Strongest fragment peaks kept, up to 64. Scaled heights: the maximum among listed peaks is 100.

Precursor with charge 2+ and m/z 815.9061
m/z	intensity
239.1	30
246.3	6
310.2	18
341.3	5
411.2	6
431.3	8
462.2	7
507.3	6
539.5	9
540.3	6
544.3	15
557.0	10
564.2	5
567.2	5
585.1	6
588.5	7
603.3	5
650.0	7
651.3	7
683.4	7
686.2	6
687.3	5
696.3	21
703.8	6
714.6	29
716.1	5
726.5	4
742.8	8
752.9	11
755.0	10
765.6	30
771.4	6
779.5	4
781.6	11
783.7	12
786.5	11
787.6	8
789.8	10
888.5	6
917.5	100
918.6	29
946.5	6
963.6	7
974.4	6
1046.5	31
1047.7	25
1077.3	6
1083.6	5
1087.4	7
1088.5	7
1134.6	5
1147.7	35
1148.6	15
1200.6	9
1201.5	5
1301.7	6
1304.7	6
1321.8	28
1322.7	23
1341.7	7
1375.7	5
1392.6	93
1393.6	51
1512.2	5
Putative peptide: THAC(+71.04)TEPYIIAANR
Probability: 0.90
Modifications: propionamide on C4
Molecular formula: C70H111N21O22S
Calculated monoisotopic mass: 1629.7933 Da
Intensity explained: 67%
Bonds covered: 9 of 13
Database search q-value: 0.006
Residues the ladder does not order: P7-Y8, A11-R14
Marked peaks:
b2: 239.1
b3: 310.2
y4: 431.3
y5: 544.3
b5-18: 567.2
b6-18: 696.3
y13^2: 765.6
y8: 917.5
y8 M+1: 918.6
a8: 946.5
b8: 974.4
y9: 1046.5
y9 M+1: 1047.7
b9: 1087.4
y10: 1147.7
y10 M+1: 1148.6
b10: 1200.6
b10 M+1: 1201.5
y11-17: 1304.7
y11: 1321.8
y11 M+1: 1322.7
y12-17: 1375.7
y12: 1392.6
y12 M+1: 1393.6

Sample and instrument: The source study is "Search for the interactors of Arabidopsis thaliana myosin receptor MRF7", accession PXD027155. The sample under study is from Arabidopsis thaliana. Co-immunoprecipitation study to identify binding partners of the Arabidopsis myosin receptor MRF7 and of its truncated form lacking the N-terminal DUF593 domain. Seedlings stably overexpressing GFP-MRF7 or GFP-ΔMRF7 and wild-type Col-0 seedlings were subjected to GFP-Trap pull-down, and the bound proteins were analysed by LC-MS with two repeats per line. Sample details: strain: Col-0; material: whole seedlings; genotype: wild type; treatment: GFP-Trap pull-down; time: 2 weeks; medium: half-strength MS agar; extract: GFP-Trap co-immunoprecipitate, in-gel trypsin digest. Digestion of the proteins employed trypsin. Mass spectrometer LTQ Orbitrap Velos, fragmentation CID. The fragment scans are low resolution (about ±0.5 m/z).